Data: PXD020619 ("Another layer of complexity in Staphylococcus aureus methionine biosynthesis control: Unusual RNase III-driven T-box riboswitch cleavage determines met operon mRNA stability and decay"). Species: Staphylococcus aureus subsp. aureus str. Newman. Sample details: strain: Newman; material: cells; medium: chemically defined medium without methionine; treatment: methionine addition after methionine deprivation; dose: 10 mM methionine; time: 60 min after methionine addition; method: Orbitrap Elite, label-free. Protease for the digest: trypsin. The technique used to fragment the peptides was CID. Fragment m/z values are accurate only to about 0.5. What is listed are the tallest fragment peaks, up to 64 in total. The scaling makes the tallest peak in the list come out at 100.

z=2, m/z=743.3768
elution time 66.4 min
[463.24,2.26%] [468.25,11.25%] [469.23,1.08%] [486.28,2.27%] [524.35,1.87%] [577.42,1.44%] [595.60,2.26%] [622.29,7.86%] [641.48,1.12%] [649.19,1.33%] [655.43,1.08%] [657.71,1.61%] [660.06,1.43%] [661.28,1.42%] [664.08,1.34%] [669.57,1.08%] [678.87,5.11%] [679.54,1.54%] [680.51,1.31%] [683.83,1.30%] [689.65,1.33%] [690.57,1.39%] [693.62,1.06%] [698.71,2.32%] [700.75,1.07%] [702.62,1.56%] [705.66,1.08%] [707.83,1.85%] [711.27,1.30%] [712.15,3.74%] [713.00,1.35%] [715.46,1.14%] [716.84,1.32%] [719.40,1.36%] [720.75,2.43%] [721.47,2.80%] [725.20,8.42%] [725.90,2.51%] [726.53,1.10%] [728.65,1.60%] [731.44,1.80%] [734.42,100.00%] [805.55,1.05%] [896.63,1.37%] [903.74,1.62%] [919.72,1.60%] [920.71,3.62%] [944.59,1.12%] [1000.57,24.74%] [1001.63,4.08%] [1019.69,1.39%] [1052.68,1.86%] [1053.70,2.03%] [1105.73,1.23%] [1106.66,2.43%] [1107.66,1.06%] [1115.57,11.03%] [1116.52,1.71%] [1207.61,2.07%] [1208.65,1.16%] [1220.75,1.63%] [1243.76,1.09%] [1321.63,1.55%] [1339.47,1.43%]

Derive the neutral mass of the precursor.
1484.739 Da, calculated as (m/z − 1.00728) × 2.

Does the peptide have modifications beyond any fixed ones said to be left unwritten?
Negative.

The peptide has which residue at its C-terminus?
Lysine, written K.

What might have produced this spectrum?
ELKDPYSEYLTK
Estimated probability: 0.99

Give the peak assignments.
1000.57  y_8+
1115.57  y_9+
622.29  y_10++
678.87  y_11++
486.28  b_4+
468.25  b_4-H2O+
734.42  precursor-H2O++
1001.63  y_8+ iso1
1116.52  y_9+ iso1

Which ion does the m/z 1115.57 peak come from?
The ion observed at m/z 1115.57 is y_9+. It represents the last 9 residues (DPYSEYLTK), charge 1+.

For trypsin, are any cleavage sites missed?
1 in total, after K3.